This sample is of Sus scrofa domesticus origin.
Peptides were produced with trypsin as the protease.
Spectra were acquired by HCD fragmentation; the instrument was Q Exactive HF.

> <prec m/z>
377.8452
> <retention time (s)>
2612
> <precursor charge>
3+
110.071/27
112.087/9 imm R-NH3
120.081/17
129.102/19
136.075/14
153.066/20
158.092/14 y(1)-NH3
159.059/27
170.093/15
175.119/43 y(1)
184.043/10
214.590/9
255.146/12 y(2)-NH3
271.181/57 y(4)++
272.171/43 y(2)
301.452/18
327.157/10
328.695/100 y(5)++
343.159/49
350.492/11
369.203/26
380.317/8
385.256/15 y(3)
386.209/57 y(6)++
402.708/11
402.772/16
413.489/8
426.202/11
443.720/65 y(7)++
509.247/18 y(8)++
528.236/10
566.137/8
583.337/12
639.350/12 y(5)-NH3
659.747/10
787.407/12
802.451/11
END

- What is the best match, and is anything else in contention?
  NMDDDRIPR
Confidence: confident, 99%

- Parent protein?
  Eukaryotic translation initiation factor 3 subunit A (EIF3A, A0A0B8S089), residues 1131 to 1139.

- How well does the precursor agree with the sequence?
  Calculated m/z 377.8452 implies an error of -0.1 ppm.